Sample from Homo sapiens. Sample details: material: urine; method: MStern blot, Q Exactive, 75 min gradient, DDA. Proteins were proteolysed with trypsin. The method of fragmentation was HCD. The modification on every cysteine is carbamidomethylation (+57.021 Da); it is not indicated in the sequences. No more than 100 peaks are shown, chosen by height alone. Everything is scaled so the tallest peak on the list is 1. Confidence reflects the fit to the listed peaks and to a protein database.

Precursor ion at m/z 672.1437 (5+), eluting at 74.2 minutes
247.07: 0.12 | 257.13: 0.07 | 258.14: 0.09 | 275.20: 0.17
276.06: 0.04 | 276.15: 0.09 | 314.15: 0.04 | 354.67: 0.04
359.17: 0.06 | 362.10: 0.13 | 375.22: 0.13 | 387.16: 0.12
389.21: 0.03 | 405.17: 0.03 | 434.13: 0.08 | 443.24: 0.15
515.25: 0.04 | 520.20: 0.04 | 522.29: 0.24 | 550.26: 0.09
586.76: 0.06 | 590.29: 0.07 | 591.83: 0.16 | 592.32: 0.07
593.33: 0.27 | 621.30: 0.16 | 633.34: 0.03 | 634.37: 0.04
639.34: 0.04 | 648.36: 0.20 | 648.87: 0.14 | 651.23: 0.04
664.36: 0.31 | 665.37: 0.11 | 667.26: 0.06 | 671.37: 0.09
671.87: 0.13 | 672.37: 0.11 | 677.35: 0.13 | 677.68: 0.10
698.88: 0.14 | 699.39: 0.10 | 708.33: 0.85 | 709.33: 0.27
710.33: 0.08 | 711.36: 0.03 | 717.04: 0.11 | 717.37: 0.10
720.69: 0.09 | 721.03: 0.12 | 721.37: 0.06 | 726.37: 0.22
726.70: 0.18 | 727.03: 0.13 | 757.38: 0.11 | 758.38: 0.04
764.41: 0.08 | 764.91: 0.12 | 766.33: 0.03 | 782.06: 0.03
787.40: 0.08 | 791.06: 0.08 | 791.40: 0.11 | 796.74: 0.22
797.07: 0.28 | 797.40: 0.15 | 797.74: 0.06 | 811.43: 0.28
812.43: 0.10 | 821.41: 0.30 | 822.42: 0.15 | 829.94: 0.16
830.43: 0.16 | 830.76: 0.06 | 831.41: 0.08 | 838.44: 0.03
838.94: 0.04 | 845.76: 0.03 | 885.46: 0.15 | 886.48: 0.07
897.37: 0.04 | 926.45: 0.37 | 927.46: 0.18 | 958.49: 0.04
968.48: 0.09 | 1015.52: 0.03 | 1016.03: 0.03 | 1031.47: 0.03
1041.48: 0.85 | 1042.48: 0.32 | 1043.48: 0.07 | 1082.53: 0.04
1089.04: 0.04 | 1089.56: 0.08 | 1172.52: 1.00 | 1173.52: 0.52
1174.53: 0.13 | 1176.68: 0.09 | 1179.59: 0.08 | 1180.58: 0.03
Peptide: RDDKIEKPSLLTMMKENFPNFLSACDKK with an M+1 precursor, 90%
Mods: only the fixed ones; Chemical formula: C146H239N39O45S3; Protein's organism: Homo sapiens
Interpreted peaks: 275.20 (y2) | 354.67 (y6++) | 359.17 (a3) | 387.16 (b3) | 434.13 (int(SACD)) | 443.24 (b7++) | 515.25 (b4) | 550.26 (y4) | 590.29 (y10++) | 591.83 (b10++) | 592.32 (b10++ M+1) | 621.30 (y5) | 639.34 (b16+++) | 648.36 (b11++) | 648.87 (b11++ M+1) | 677.35 (b17+++) | 677.68 (b17+++ M+1) | 698.88 (b12++) | 699.39 (b12++ M+1) | 708.33 (y6) | 709.33 (y6 M+1) | 710.33 (y6 M+2) | 726.37 (b18+++) | 726.70 (b18+++ M+1) | 727.03 (b18+++ M+2) | 757.38 (b6) | 758.38 (b6 M+1) | 764.41 (b13++) | 764.91 (b13++ M+1) | 796.74 (b20+++) | 797.07 (b20+++ M+1) | 797.40 (b20+++ M+2) | 797.74 (b20+++ M+3) | 821.41 (y7) | 822.42 (y7 M+1) | 829.94 (b14++) | 830.43 (b14++ M+1) | 845.76 (b21+++) | 885.46 (b7) | 958.49 (b16++) | 968.48 (y8) | 1015.52 (b17++) | 1082.53 (y9) | 1089.04 (b18++) | 1089.56 (b18++ M+1) | 1179.59 (y10)